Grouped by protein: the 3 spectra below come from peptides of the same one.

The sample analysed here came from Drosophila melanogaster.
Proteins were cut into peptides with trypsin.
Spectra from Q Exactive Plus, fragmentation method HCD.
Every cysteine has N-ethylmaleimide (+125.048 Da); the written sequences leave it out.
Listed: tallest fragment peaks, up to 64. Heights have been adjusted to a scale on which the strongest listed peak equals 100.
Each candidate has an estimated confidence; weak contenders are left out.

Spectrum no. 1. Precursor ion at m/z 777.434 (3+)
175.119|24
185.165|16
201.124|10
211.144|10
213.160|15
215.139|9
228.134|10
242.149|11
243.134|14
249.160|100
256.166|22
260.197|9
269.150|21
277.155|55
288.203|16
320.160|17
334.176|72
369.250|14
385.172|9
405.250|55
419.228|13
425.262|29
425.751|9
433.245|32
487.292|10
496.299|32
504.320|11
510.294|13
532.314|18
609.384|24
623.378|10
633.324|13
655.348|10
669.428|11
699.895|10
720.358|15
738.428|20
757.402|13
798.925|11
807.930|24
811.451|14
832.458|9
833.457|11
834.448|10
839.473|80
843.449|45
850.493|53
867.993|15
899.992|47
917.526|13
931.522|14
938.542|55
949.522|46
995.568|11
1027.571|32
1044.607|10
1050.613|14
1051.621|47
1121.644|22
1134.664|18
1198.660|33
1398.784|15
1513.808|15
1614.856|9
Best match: LYGVVLATDSLM(ox)LVTELAHLR
Reliability: firm, 99%
Peaks accounted for:
mz,ion
175.119,y1 +R
288.203,y2 +L
425.262,y3 +H
496.299,y4 +A
609.384,y5 +L
738.428,y6 +E
839.473,y7 +T
938.542,y8 +V
1051.621,y9 +L
1198.660,y10 +M(ox)
1398.784,y12 +SL
699.895,y12++
1513.808,y13 +D
757.402,y13++
1614.856,y14 +T
807.930,y14++
843.449,y15++ +A
899.992,y16++ +L
949.522,y17++ +V
1027.571,y19++ +GV
277.155,b2 +LY
334.176,b3 +G
433.245,b4 +V
532.314,b5 +V
1134.664,y10-CH4SO
798.925,y14-H2O++
811.451,y15-CH4SO++
834.448,y15-H2O++
867.993,y16-CH4SO++
917.526,y17-CH4SO++
995.568,y19-CH4SO++
249.160,a2
405.250,a4
504.320,a5
185.165,internal-VL-CO
201.124,internal-SL
213.160,internal-VL
215.139,internal-EL-CO
243.134,internal-EL
256.166,internal-GVV
320.160,internal-YGV
369.250,internal-GVVL
419.228,internal-YGVV

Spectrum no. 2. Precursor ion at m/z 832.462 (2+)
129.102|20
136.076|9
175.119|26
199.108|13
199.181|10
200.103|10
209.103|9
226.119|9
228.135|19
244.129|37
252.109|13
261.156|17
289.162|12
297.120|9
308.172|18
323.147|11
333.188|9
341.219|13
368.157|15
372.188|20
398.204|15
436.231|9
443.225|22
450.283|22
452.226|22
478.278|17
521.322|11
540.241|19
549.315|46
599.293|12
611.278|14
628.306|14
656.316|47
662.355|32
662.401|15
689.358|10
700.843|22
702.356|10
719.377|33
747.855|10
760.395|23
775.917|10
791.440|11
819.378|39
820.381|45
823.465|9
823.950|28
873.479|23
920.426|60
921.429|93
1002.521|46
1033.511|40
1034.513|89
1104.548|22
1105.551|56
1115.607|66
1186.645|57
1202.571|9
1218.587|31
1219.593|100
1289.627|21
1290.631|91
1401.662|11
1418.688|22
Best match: ILNHAIEIANEISAR
Reliability: firm, 99%
Peaks accounted for:
mz,ion
175.119,y1 +R
333.188,y3 +SA
689.358,y6 +NEI
760.395,y7 +A
873.479,y8 +I
1002.521,y9 +E
1115.607,y10 +I
1186.645,y11 +A
662.355,y12++ +H
719.377,y13++ +N
775.917,y14++ +L
341.219,b3 +ILN
478.278,b4 +H
549.315,b5 +A
662.401,b6 +I
791.440,b7 +E
372.188,y7-NH3++
199.181,a2
450.283,a4
521.322,a5
823.950,precursor-NH3++
323.147,internal-NHA
436.231,internal-LNHA
Apparently also in the isolation window: SGVQANALTYGFYNR (2+, m/z 830.91): b3 244.129, y2 289.162, b5 443.225, y3 452.226, y4 599.293, b7 628.306, y5 656.316, y6 819.378, y7 920.426, y8 1033.511, y9 1104.548, y10 1218.587, y11 1289.627

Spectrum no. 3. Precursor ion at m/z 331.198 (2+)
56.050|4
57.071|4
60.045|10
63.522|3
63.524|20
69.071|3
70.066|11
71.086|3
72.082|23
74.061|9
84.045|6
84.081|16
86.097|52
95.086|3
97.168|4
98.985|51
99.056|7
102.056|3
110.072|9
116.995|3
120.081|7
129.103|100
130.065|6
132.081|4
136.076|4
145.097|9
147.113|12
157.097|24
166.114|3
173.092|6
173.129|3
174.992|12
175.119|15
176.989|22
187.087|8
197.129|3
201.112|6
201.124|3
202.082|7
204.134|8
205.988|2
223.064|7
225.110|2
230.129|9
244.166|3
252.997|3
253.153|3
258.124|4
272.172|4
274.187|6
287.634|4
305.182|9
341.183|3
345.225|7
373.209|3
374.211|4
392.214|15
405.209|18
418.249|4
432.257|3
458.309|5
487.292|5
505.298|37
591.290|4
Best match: GVLSTGK
Reliability: firm, 98%
Peaks accounted for:
mz,ion
147.113,y1 +K
204.134,y2 +G
305.182,y3 +T
392.214,y4 +S
505.298,y5 +L
253.153,y5++
157.097,b2 +GV
487.292,y5-H2O
129.103,a2
173.129,internal-LS-CO
201.124,internal-LS
60.045,immonium S
72.082,immonium V
74.061,immonium T
84.081,immonium K-NH3
86.097,immonium L/I

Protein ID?
Activated Cdc42 kinase-like (Ack-like, Q9I7F7).

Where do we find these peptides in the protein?
LYGVVLATDSLMLVTELAHLR (196-216), GVLSTGK (440-446), ILNHAIEIANEISAR (749-763).

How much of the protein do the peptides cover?
43 out of 1337 residues (3%).